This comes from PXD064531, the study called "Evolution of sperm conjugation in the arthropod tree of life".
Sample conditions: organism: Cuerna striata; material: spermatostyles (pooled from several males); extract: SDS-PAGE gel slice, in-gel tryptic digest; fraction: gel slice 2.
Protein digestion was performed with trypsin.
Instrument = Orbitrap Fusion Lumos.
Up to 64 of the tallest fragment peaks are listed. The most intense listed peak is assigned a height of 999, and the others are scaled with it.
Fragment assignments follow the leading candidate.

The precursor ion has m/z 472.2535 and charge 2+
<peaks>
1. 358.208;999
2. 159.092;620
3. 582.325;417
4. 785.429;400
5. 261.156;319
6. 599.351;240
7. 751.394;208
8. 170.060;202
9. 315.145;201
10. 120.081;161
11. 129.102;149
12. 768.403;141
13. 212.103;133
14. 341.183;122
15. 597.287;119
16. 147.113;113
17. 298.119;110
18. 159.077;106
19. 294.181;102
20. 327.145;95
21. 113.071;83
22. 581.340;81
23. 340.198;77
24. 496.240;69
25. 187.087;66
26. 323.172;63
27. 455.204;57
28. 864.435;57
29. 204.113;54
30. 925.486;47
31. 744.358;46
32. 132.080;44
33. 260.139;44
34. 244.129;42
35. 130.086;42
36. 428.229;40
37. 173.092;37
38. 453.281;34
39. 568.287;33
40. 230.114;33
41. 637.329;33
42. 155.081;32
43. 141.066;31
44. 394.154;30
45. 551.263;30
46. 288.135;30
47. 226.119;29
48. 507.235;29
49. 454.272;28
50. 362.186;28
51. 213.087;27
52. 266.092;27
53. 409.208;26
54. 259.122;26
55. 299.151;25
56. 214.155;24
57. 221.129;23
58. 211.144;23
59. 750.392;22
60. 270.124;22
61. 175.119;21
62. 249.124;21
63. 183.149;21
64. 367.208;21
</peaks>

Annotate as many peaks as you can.
y3+ at 358.208; imm W at 159.092; y5-NH3+ at 582.325; y6+ at 785.429; y2+ at 261.156; y5+ at 599.351; internal WQ at 315.145; y1-H2O+ at 129.102; y6-NH3+ at 768.403; internal PN at 212.103; y3-NH3+ at 341.183; y1+ at 147.113; b2+ at 159.077; b3-H2O+ at 327.145; y3-H2O+ at 340.198; b4-H2O+ at 455.204; internal TW-CO at 260.139; y2-NH3+ at 244.129; y1-NH3+ at 130.086; internal WQL at 428.229; y4-H2O+ at 453.281; b5-H2O+ at 568.287; b2-H2O+ at 141.066; internal TW at 288.135; internal LP at 211.144; internal TW-H2O at 270.124; internal LP-CO at 183.149

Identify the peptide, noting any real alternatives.
GTWQLPNK [99%]
Looks chimeric with: EAFTSDFK, charge 2, m/z 472.72; its peaks: y2+ at 294.181; y3+ at 409.208; y4+ at 496.240; y5+ at 597.287; y6+ at 744.358